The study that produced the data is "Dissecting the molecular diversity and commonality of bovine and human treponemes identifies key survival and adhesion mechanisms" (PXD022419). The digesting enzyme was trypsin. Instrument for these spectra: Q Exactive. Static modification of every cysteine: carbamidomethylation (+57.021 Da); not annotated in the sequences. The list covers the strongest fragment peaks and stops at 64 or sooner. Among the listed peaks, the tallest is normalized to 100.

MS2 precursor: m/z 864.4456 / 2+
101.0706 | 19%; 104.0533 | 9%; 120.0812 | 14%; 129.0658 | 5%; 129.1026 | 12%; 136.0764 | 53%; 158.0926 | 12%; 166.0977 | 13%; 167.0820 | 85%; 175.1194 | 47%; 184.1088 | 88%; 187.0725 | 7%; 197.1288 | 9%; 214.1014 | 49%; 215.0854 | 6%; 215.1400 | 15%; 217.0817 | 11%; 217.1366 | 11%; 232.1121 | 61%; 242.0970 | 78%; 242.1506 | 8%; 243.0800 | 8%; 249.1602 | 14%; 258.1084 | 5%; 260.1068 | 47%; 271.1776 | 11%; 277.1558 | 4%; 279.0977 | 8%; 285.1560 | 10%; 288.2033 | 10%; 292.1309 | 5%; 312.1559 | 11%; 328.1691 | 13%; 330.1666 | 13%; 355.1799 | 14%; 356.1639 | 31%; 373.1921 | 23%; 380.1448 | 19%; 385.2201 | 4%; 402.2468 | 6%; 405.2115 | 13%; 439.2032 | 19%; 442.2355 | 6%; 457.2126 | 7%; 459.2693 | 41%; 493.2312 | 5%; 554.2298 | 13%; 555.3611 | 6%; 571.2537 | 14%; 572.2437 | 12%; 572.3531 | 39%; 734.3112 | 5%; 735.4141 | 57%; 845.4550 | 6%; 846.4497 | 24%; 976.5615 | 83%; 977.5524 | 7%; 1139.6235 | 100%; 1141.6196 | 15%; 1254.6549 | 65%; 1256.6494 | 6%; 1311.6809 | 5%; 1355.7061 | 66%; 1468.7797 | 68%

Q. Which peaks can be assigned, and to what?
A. a_1 (101.0706); M immonium (104.0533); Y immonium (136.0764); y_1-NH3 (158.0926); y_1 (175.1194); internal-IT-H2O (197.1288); internal-IT (215.1400); internal-TD (217.0817); a_2 (232.1121); b_2-H2O (242.0970); internal-IQ (242.1506); b_2-NH3 (243.0800); internal-YI-CO (249.1602); b_2 (260.1068); y_2-NH3 (271.1776); internal-YI (277.1558); internal-DY (279.0977); internal-LGN (285.1560); y_2 (288.2033); internal-QY (292.1309); internal-ITD-H2O (312.1559); internal-ITD (330.1666); b_3-H2O (355.1799); b_3-NH3 (356.1639); b_3 (373.1921); internal-TDY (380.1448); y_3-NH3 (385.2201); y_3 (402.2468); internal-YIQ (405.2115); b_4-NH3 (457.2126); y_4 (459.2693); internal-ITDY (493.2312); b_5-H2O (571.2537); b_5-NH3 (572.2437); y_5 (572.3531); y_6 (735.4141); y_7-NH3 (846.4497); y_8 (976.5615); y_9 (1139.6235); y_10 (1254.6549); y_11 (1355.7061); y_12 (1468.7797)

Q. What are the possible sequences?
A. QMITDYIQYLGNLR [high]

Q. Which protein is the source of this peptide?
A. Ribonucleoside-diphosphate reductase subunit beta (nrdB, A0A0B7GXB1, Treponema phagedenis), residues 284 to 297.

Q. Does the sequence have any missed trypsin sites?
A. Zero.

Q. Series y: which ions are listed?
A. y1, y2, y3, y4, y5, y6, y8, y9, y10, y11 and y12.